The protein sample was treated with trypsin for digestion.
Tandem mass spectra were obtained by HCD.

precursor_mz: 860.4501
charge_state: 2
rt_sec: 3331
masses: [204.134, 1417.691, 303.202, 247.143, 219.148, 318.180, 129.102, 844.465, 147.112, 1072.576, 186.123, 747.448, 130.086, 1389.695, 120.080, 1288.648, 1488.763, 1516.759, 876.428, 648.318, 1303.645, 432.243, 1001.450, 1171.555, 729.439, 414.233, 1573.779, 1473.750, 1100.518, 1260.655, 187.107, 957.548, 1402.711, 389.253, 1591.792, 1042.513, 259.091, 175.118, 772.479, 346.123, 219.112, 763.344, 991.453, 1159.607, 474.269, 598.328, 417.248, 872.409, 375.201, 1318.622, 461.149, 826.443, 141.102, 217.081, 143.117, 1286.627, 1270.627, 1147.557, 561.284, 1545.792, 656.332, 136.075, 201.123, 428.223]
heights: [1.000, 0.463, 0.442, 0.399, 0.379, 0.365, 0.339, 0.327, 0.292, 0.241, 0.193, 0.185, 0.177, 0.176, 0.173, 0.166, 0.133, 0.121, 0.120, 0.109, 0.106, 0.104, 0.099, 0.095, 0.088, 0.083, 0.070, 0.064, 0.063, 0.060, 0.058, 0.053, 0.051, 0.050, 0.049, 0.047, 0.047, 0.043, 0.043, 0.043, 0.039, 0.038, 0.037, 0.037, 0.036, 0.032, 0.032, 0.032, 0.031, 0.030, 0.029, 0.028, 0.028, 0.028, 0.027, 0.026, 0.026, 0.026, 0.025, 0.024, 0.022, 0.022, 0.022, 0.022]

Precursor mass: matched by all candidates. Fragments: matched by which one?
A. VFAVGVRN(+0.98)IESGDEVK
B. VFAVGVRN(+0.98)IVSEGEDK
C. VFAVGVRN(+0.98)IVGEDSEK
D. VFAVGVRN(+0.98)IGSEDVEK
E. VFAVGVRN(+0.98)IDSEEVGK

Choose E, VFAVGVRN(+0.98)IDSEEVGK.

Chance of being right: 99%
Labelled peaks:
120.080: immonium F
129.102: y1-H2O
130.086: y1-NH3
147.112: y1
186.123: y2-H2O
187.107: y2-NH3
204.134: y2
217.081: int(SE)
219.112: int(FA)
219.148: a2
247.143: b2
259.091: int(EE)
303.202: y3
318.180: b3
346.123: int(SEE)
375.201: int(FAVG)
389.253: a4
414.233: y4-H2O
417.248: b4
428.223: int(GVRN(+0.98))
432.243: y4
461.149: int(DSEE)
474.269: b5
561.284: y5
648.318: y6
729.439: b7
763.344: y7
844.465: b8
876.428: y8
957.548: b9
991.453: y9
1072.576: b10
1147.557: y10
1159.607: b11
1260.655: a12
1270.627: b12-H2O
1286.627: y12-NH3
1288.648: b12
1303.645: y12
1389.695: a13
1402.711: y13
1417.691: b13
1473.750: y14
1488.763: a14
1516.759: b14
1545.792: a15
1573.779: b15